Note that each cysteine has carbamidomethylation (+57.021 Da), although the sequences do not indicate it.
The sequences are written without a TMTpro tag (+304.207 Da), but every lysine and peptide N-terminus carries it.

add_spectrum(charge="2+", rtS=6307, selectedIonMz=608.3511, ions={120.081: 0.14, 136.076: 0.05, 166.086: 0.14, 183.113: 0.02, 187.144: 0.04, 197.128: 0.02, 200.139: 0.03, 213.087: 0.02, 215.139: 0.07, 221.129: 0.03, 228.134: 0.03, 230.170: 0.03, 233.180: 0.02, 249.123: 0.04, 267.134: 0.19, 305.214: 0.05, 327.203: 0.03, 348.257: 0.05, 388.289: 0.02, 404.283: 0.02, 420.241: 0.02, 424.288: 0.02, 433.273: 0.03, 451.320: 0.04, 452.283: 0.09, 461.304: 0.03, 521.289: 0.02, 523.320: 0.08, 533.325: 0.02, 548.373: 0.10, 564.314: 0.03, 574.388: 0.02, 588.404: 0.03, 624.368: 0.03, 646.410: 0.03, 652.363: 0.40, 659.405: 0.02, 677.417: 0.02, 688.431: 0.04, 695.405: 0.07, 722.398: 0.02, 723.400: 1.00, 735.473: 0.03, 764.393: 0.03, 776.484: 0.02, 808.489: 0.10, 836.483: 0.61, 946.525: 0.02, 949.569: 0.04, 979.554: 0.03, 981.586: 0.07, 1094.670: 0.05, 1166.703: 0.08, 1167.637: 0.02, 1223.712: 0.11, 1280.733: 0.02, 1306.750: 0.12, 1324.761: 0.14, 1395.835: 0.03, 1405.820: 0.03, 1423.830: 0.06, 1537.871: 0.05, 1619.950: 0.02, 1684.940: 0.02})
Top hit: FAEALITF [0.99]
Formula: C53[13C]7H91N9[15N]2O15
Calculated mass: 1214.6872 Da
Precursor error: +0.4 ppm
Matched intensity: 64%
Bonds covered: 7 of 7
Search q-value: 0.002
Protein match: Choline transporter-like protein 1 (Slc44a1, Q8VII6)
Protein positions: 186-193
Protein's organism: Rattus norvegicus
Termini: one end was not made by the enzyme
Stretches of unproven order: none
What each peak is:
166.086,y1+
267.134,y2+
452.283,b1+
523.320,b2+
652.363,b3+
723.400,b4+
836.483,b5+
949.569,b6+
249.123,y2-H2O+
424.288,a1+
624.368,a3+
695.405,a4+
808.489,a5+
187.144,int. IT-CO
197.128,int. IT-H2O
215.139,int. IT
120.081,imm. F
305.214,intact tag

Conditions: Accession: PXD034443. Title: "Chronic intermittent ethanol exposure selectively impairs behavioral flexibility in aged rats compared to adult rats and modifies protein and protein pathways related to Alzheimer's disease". This sample is of Rattus norvegicus origin. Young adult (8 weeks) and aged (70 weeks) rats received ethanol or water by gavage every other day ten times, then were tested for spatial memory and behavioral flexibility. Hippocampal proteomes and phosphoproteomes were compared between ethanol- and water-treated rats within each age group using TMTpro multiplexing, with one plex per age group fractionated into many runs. Recorded for this sample: material: hippocampus; time: aged (70 weeks old at start); tmt mix: ethanol gavage and water gavage rats; fraction: 9. Digestion: trypsin. The data come from Q Exactive HF.